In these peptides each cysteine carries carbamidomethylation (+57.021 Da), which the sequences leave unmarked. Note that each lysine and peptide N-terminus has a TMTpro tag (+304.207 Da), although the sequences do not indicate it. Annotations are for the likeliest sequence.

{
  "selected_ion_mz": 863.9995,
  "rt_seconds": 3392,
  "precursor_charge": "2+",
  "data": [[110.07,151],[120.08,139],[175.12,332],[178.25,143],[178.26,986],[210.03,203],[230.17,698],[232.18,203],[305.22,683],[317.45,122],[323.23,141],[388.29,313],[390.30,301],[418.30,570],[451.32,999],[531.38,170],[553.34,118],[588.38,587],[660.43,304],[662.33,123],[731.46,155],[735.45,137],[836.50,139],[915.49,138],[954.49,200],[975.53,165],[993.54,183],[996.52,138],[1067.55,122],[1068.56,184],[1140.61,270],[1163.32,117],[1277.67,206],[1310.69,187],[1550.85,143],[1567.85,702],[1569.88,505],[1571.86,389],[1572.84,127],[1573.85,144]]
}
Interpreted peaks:
* 451.32 = y1
* 588.38 = y2
* 735.45 = y3
* 836.50 = y4
* 996.52 = y5
* 1067.55 = y6
* 418.30 = b1
* 531.38 = b2
* 660.43 = b3
* 731.46 = b4
* 390.30 = a1
* 110.07 = immonium H
* 120.08 = immonium F
* 305.22 = whole tag
Sequence: LLEACTFHK [very high]
Formula: C66[13C]14H129N15[15N]4O20S
Calculated monoisotopic mass: 1725.9733 Da
Matched intensity: 39%
Backbone bonds with an ion: 8 of 8
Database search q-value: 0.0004

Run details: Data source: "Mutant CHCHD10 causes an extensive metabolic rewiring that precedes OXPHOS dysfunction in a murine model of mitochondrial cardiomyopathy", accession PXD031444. Organism(s): Mus musculus. The sample: material: heart. Proteins were subjected to digestion with trypsin. How were the spectra acquired? On Orbitrap Fusion Lumos, using HCD.